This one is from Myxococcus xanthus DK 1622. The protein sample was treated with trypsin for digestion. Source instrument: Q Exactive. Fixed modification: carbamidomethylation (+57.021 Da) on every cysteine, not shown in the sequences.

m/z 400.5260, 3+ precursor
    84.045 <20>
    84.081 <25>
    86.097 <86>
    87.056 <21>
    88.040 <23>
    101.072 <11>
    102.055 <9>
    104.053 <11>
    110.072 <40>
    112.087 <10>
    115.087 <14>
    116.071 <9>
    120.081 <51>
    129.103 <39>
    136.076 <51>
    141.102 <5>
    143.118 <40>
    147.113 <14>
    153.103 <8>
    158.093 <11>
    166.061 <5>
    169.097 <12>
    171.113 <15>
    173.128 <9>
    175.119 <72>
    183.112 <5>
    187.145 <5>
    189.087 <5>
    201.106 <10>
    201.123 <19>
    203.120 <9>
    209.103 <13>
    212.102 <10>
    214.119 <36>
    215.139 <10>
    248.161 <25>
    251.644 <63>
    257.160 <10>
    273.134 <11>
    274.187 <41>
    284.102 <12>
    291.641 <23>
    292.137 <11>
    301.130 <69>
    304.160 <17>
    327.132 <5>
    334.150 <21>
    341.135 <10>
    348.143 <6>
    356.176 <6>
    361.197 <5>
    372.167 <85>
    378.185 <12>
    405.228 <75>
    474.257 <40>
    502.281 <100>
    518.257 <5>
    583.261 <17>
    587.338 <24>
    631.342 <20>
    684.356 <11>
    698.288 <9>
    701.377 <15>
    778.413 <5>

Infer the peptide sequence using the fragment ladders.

For the precursor at m/z 400.5260 in charge state 3+, the neutral mass is 1198.556 Da.

Reading from the C-terminal end, the y series starts at water plus a proton (19.018):
y1 175.119: +156.101 = R
y2 274.187: +99.068 = V
y3 405.228: +131.041 = M
y4 502.281: +97.053 = P
MH+ exceeds the last y ion by 697.28, corresponding to an unresolved gap

b series, reading in from the N-terminus, initial value a proton (1.007):
b2 301.130: +300.123 = a gap (could be H + Y, or N + W, in either order)
b3 372.167: +71.037 = A
b5 583.261: +211.094 = a gap (could be N + P, in either order)
b6 698.288: +115.027 = D

Sequence with mass gaps: [gap 300.123]A[gap 211.094]DPMVR.

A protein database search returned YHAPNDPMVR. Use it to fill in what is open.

300.123 = YH (calculated 300.122)
211.094 = PN (calculated 211.096)
Peptide mass: 1198.555 Da (calculated).

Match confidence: near certain
Peaks accounted for:
87.056	immonium N
88.040	immonium D
104.053	immonium M
110.072	immonium H
112.087	immonium R-NH3
136.076	immonium Y
141.102	int(AP-CO)
158.093	y1-NH3
169.097	int(AP)
175.119	y1
203.120	y3^2
209.103	int(HA)
212.102	int(PN)
251.644	y4^2
257.160	y2-NH3
273.134	a2
274.187	y2
292.137	b5^2
301.130	b2
327.132	int(PND)
341.135	b6-NH3^2
372.167	b3
405.228	y3
502.281	y4
583.261	b5
698.288	b6